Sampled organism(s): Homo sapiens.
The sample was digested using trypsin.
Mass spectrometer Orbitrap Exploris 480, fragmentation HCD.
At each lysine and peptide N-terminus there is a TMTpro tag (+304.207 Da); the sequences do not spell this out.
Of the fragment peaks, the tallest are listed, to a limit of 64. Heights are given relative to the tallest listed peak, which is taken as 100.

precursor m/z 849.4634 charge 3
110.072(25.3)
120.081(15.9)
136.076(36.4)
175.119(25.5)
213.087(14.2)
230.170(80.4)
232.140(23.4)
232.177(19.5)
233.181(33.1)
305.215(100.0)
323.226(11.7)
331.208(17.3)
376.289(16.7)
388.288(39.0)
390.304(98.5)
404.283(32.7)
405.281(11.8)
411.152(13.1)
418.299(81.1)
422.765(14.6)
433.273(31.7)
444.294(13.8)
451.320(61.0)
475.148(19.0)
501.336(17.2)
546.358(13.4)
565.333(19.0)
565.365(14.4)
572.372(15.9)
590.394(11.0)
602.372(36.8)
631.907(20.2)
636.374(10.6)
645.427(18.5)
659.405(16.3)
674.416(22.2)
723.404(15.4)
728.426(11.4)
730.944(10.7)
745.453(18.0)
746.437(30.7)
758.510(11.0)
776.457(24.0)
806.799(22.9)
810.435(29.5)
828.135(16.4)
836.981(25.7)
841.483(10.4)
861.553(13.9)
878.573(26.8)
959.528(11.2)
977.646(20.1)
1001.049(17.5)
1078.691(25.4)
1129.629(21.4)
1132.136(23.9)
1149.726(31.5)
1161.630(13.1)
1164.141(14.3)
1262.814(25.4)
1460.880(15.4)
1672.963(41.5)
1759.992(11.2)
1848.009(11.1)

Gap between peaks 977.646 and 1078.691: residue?
The observed gap, 101.045, agrees with the residue mass of threonine (T), 101.048.

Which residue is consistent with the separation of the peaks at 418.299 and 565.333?
The step is 147.034; methionine (M) with oxidation has residue mass 147.035 and matches it.

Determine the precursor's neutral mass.
From (m/z − 1.00728) × 3 we get 2545.368 Da.

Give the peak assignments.
y(1) = 451.320; y(5) = 878.573; y(6) = 977.646; y(7) = 1078.691; y(8) = 1149.726; y(9) = 1262.814; y(9)++ = 631.907; b(1) = 418.299; b(2) = 565.333; b(3) = 636.374; b(4) = 723.404; b(5) = 810.435; y(2)-NH3 = 590.394; y(5)-NH3 = 861.553; y(11)-CH4SO = 1460.880; y(13)-CH4SO = 1672.963; y(14)-CH4SO = 1759.992; b(2)-CH4SO = 501.336; b(3)-CH4SO = 572.372; b(4)-CH4SO = 659.405; b(5)-CH4SO = 746.437; a(1) = 390.304; precursor-CH4SO+++ = 828.135; int(PDM(ox)D) = 475.148; whole tag = 305.215

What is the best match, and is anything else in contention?
IM(ox)ASSPDM(ox)DLATVSALRK (99%)

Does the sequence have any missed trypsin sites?
The chain stayed uncut after R17, which makes 1.